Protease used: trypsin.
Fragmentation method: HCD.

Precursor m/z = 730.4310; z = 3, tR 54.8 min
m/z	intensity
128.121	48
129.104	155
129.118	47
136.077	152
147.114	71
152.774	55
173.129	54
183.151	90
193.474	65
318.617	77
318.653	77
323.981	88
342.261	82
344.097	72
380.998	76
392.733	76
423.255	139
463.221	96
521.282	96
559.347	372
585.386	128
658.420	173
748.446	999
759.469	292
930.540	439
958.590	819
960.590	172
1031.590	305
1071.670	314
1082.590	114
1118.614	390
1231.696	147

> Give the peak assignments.
129.10 y1-H2O+, 136.08 Y immonium, 147.11 y1+, 423.26 b7++, 521.28 internal-LLMY, 559.35 y5+, 585.39 b5+, 658.42 y6+, 748.45 b6+, 759.47 y7+, 930.54 y9+, 958.59 b8+, 1031.59 y10+, 1071.67 b9+, 1118.61 y11+, 1231.70 y12+

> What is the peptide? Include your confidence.
- KVLLMYPILSTGNTVIEAVK (secure, 99%)

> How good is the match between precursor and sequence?
Computed m/z 730.4253, giving +7.8 ppm error.

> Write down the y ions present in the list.
y1, y5, y6, y7, y9, y10, y11 and y12.